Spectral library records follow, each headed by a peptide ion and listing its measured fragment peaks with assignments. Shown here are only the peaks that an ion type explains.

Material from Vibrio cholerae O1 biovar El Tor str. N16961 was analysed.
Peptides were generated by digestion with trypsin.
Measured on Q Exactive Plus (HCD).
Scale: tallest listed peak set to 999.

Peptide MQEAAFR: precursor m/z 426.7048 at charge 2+
<pre>
  101.071 36 "Q immonium"
  104.053 787 "M immonium"
  115.086 25 "internal-AA-CO"
  120.081 154 "F immonium"
  143.081 33 "internal-AA"
  158.092 59 "y1-NH3"
  175.118 274 "y1"
  243.079 145 "b2-NH3"
  258.107 29 "internal-QE"
  260.105 172 "b2"
  272.124 28 "internal-EAA"
  305.157 97 "y2-NH3"
  322.186 142 "y2"
  352.178 106 "y6-H2O²⁺"
  376.198 41 "y3-NH3"
  389.149 34 "b3"
  393.223 128 "y3"
  464.260 425 "y4"
  575.290 100 "y5-H2O"
  593.302 999 "y5"
  703.350 42 "y6-H2O"
  704.334 344 "y6-NH3"
  721.359 347 "y6"
</pre>
Posterior probability: 99%

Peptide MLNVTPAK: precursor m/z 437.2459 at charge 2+
<pre>
  104.053 344 "M immonium"
  129.102 173 "y1-H2O"
  130.086 106 "y1-NH3"
  141.101 38 "internal-PA-CO"
  147.112 181 "y1"
  169.096 50 "internal-PA"
  186.123 62 "internal-NV-CO"
  199.107 17 "internal-TP"
  200.139 12 "y2-H2O"
  201.122 39 "y2-NH3"
  214.117 56 "internal-NV"
  217.136 999 "a2"
  228.133 45 "internal-LN"
  245.131 120 "b2"
  270.144 20 "internal-TPA"
  297.192 53 "y3-H2O"
  315.167 51 "internal-NVT"
  315.201 767 "y3"
  359.173 64 "b3"
  398.238 20 "y4-H2O"
  416.248 225 "y4"
  515.319 80 "y5"
  612.333 75 "y6-NH3"
  629.358 621 "y6"
  725.412 19 "y7-NH3"
  742.443 260 "y7"
</pre>
Posterior probability: 99%

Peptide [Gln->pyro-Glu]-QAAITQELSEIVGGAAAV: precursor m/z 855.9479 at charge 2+
<pre>
  115.086 148 "internal-AA-CO"
  118.086 173 "y1"
  143.081 200 "internal-AA"
  186.087 181 "internal-GGA"
  189.123 355 "y2"
  197.128 96 "internal-IT-H2O"
  214.118 100 "internal-VGG"
  215.138 53 "internal-IT"
  226.118 46 "a3"
  230.112 202 "internal-TQ"
  254.112 45 "b3"
  257.122 225 "internal-GGAA"
  258.107 151 "internal-QE"
  260.158 57 "y3"
  271.139 53 "internal-GAAA"
  286.174 56 "internal-AIT"
  339.201 897 "a4"
  359.154 319 "internal-TQE"
  367.196 522 "b4"
  371.188 90 "internal-QEL"
  445.240 108 "y6"
  450.233 342 "b5-H2O"
  468.243 706 "b5"
  472.238 188 "internal-ITQE"
  544.305 98 "y7"
  578.292 140 "b6-H2O"
  596.302 154 "b6"
  725.342 999 "b7"
  838.425 560 "b8"
  925.455 105 "b9"
  1036.485 129 "b10-H2O"
  1149.563 42 "b11-H2O"
</pre>
Posterior probability: 99%

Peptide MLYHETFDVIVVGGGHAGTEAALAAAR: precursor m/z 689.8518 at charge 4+
<pre>
  110.071 253 "H immonium"
  120.081 268 "F immonium"
  136.075 261 "Y immonium"
  157.133 51 "internal-AL-CO"
  175.118 167 "y1"
  185.127 61 "internal-AL"
  246.154 53 "y2"
  252.107 49 "internal-GGH"
  309.129 74 "internal-GGGH"
  317.192 178 "y3"
  380.205 62 "y12³⁺"
  388.227 519 "y4"
  408.197 142 "b3"
  501.314 324 "y5"
  519.222 137 "b8²⁺"
  572.349 155 "y6"
  643.383 202 "y7"
  646.326 65 "y15-H2O²⁺"
  655.331 556 "y15²⁺"
  674.288 61 "b5"
  704.865 583 "y16²⁺"
  754.399 441 "y17²⁺"
  772.425 152 "y8"
  775.338 57 "b6"
  810.940 53 "y18²⁺"
  873.471 130 "y9"
  922.406 71 "b7"
  930.492 724 "y10"
  1001.530 499 "y11"
  1037.436 646 "b8"
  1108.500 59 "a9"
  1136.502 999 "b9"
  1249.594 383 "b10"
</pre>
Posterior probability: 99%

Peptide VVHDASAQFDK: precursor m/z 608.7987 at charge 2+
<pre>
  110.071 696 "H immonium"
  120.080 121 "F immonium"
  129.102 317 "y1-H2O"
  130.086 121 "y1-NH3"
  147.112 221 "y1"
  171.148 310 "a2"
  199.143 53 "b2"
  237.134 80 "internal-VH"
  253.092 305 "internal-HD"
  262.138 180 "y2"
  318.191 56 "b3-H2O"
  324.129 53 "internal-HDA"
  336.201 259 "b3"
  352.161 31 "internal-VHD"
  409.206 191 "y3"
  451.231 75 "b4"
  500.724 50 "y9-H2O²⁺"
  509.731 999 "y9²⁺"
  520.238 35 "y4-NH3"
  522.266 65 "b5"
  537.266 50 "y4"
  559.264 88 "y10²⁺"
  662.323 79 "b7-H2O"
  680.338 43 "b7"
  695.332 165 "y6"
  766.369 373 "y7"
  808.392 76 "b8"
  881.396 721 "y8"
  1018.455 349 "y9"
  1070.482 46 "b10"
</pre>
Posterior probability: 99%